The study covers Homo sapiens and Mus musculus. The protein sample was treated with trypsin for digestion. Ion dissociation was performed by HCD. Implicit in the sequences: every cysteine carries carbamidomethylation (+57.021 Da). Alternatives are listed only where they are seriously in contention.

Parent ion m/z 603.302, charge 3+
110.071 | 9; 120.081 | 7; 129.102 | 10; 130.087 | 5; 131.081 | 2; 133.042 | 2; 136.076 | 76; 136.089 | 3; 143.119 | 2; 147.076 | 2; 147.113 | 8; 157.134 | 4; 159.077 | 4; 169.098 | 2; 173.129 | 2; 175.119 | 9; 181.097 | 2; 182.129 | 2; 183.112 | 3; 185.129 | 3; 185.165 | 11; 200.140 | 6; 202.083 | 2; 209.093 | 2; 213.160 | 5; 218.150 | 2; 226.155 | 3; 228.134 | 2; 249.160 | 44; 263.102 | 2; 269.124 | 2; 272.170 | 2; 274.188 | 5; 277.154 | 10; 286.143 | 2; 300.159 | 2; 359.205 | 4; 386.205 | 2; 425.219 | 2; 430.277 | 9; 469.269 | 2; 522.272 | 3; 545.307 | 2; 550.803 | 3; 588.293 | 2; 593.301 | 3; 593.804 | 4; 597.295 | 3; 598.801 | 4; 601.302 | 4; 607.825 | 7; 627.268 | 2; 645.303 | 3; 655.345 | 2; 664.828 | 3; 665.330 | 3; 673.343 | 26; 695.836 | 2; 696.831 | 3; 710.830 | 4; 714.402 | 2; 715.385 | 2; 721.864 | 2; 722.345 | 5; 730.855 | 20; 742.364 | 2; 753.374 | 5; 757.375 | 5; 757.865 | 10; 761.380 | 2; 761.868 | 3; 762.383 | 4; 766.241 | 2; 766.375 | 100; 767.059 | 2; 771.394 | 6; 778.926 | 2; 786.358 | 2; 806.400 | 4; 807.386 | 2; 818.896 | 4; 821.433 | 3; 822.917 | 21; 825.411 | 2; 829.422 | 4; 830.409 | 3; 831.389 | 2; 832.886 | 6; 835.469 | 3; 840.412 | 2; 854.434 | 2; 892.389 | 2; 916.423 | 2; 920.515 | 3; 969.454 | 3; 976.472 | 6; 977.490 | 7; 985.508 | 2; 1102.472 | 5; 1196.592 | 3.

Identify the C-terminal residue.
Arginine, written R.

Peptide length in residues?
Its length is 15 residues.

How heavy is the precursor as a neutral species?
By the relation M = (m/z − 1.00728) × 3, M is 1806.884 Da.

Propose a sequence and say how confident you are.
YLADMNYVHRDLAAR
Match probability: 0.99

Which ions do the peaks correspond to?
110.071,imm(H)
136.076,imm(Y)
157.134,int. LA-CO
175.119,y1
185.129,int. LA
249.160,a2
277.154,b2
430.277,y4
469.269,y8++
545.307,y5
550.803,y9++
597.295,p-H2O+++
607.825,y10++
664.828,y11-NH3++
665.330,y11-NH3++ isotope
673.343,y11++
722.345,y12-NH3++
730.855,y12++
757.375,y13-H2O++
757.865,y13-NH3++
766.375,y13++
821.433,y7-NH3
822.917,y14++